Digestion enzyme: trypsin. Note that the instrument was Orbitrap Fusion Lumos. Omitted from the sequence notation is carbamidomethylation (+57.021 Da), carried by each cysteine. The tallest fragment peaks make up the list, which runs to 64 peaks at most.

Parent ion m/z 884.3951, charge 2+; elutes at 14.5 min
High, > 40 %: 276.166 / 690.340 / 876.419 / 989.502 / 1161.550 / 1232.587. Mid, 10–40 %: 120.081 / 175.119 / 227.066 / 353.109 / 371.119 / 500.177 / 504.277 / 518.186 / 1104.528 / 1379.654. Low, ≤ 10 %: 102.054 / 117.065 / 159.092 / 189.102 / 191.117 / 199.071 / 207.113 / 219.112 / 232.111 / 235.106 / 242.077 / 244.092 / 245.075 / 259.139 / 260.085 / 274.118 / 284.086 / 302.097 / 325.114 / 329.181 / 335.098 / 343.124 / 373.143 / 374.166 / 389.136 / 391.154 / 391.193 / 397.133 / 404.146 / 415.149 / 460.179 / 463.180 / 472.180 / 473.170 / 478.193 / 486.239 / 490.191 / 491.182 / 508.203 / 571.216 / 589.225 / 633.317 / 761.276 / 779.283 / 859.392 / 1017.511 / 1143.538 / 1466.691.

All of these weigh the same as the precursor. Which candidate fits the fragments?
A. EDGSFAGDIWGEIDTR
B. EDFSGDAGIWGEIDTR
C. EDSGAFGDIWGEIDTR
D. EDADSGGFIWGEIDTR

A: EDGSFAGDIWGEIDTR. How many b and y ions match? 16 for A, 11 for B, 14 for C and 10 for D.

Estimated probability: 99%
Identified fragments:
175.12	y1
276.17	y2
391.19	y3
504.28	y4
633.32	y5
690.34	y6
876.42	y7
989.50	y8
1104.53	y9
1161.55	y10
1232.59	y11
1379.65	y12
1466.69	y13
245.08	b2
302.10	b3
779.28	b8
259.14	y2-NH3
374.17	y3-NH3
859.39	y7-NH3
1143.54	y10-H2O
227.07	b2-H2O
284.09	b3-H2O
371.12	b4-H2O
518.19	b5-H2O
589.23	b6-H2O
761.28	b8-H2O
102.05	a1
191.12	FA-CO internal
207.11	SF-CO internal
219.11	FA internal
235.11	SF internal
242.08	DGS-H2O internal
244.09	AGD internal
260.09	DGS internal
120.08	imm(F)
159.09	imm(W)